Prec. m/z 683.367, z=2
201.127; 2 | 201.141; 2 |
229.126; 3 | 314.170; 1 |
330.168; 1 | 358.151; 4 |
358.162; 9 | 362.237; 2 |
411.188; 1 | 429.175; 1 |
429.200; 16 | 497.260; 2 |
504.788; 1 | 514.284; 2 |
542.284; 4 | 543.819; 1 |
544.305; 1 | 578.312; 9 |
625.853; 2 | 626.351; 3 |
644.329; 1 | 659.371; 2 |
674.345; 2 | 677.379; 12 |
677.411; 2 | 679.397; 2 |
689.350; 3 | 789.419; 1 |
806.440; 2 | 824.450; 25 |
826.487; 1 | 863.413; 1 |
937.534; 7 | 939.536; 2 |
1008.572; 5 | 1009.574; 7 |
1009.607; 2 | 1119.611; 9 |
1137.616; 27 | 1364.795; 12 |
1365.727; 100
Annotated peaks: 1365.727 (precursor) | 1137.616 (y10) | 824.450 (y7) | 429.200 (b4) | 677.379 (y6) | 578.312 (y5) | 358.162 (b3) | 1119.611 (y10-H2O) | 937.534 (y8) | 1009.574 (y9 isotope) | 1008.572 (y9) | 542.284 (b5) | 626.351 (y11^2+ isotope) | 689.350 (b6) | 625.853 (y11^2+) | 362.237 (y3) | 806.440 (y7-H2O) | 201.127 (a2) | 659.371 (y6-H2O) | 514.284 (a5) | 314.170 (IEA internal) | 330.168 (a3) | 411.188 (b4-H2O) | 504.788 (y9^2+)
Peptide call: DIEALFVSESKK 99%
Elemental formula: C61H100N14O21
Monoisotopic mass: 1364.7187 Da
Matched intensity: 86%
Cleavages seen: 8 of 11
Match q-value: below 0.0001
Protein: Complement factor B (CFB, P81187)
Protein positions: 627-638
Protein's organism: Bos taurus
Neutral mass: 1364.719 Da
Residues whose order the peaks leave open: S8-E9, S10-K12

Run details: The sample was sourced from Bos taurus. Enzymatic digestion was performed using trypsin. Note that the instrument was timsTOF Pro.